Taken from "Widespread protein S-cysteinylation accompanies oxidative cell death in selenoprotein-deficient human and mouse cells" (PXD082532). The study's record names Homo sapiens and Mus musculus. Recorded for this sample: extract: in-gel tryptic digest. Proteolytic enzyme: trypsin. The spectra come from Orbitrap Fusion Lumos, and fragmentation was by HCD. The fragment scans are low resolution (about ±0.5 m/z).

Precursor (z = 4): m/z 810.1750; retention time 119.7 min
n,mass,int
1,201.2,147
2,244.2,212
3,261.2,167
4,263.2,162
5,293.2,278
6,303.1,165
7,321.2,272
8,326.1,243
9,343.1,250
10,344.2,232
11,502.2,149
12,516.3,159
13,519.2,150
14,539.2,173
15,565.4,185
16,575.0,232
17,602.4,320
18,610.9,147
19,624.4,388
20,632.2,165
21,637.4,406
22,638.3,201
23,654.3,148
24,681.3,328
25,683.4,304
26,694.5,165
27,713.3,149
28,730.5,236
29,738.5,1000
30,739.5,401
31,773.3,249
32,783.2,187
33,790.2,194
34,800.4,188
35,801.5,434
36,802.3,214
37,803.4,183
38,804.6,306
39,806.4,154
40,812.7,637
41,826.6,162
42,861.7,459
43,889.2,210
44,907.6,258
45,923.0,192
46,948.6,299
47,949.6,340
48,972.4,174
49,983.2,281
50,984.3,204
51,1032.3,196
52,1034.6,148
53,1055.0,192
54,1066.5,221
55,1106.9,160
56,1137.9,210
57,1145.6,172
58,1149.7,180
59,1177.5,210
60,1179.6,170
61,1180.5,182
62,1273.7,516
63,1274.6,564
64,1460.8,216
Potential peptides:
1) KLWHQLTLQVLDFVQDPC[Nethylmaleimide]FAQGDGLIK (firm, 99%)
Modified residues: N-ethylmaleimide on C18
Precursor error: +0.5 ppm
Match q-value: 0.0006
From protein: 26S proteasome non-ATPase regulatory subunit 13 (PSMD13, Q9UNM6)
Protein's organism: Homo sapiens
Peak assignments:
y6: 602.4
y7: 730.5
y8: 801.5
y9: 948.6
y11: 1273.7
y11^2+: 637.4
b4: 565.4
b6: 806.4
b7: 907.6
b10^2+: 624.4
b11^2+: 681.3
b12^2+: 738.5
b14^2+: 861.7
b16^2+: 983.2
b18^2+: 1145.6
b9^2+ or b14^3+: 575.0